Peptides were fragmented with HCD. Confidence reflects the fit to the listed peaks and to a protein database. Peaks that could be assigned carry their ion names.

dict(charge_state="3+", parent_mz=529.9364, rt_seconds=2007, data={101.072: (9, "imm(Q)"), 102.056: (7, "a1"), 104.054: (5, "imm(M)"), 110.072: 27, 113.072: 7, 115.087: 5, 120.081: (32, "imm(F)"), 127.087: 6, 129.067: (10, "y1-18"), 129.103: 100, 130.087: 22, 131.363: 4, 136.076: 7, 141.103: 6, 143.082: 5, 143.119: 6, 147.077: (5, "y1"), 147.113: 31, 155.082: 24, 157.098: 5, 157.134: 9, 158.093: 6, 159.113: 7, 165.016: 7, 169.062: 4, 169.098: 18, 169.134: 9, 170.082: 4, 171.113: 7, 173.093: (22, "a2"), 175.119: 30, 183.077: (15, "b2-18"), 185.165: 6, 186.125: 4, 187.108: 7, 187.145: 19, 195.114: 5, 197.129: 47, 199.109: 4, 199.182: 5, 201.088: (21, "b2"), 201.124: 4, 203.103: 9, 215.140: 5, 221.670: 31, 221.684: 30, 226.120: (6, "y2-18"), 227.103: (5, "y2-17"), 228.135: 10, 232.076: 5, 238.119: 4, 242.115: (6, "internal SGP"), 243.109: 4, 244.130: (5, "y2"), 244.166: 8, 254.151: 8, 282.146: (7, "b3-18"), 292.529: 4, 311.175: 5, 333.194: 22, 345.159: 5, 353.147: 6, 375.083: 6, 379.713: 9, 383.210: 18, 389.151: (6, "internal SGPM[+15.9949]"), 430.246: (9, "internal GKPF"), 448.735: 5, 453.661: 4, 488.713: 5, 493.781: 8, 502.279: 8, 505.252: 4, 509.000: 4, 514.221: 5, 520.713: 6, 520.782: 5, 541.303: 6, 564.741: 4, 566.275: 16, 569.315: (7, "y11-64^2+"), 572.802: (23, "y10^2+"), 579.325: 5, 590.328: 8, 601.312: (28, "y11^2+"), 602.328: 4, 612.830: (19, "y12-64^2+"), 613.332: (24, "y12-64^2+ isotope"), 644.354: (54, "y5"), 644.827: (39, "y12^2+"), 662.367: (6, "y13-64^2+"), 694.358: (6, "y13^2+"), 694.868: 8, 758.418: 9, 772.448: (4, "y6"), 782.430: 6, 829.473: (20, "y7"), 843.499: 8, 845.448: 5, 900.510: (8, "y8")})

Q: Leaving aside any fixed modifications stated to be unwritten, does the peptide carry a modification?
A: Yes, specifically oxidation on M7.

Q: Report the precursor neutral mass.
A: Computed: 1586.787 Da. Method: (m/z − 1.00728) × 3.

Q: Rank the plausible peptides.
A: EAVSGPM[+15.9949]AGKPFRPQ
Assignment confidence: very high

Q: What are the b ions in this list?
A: b2.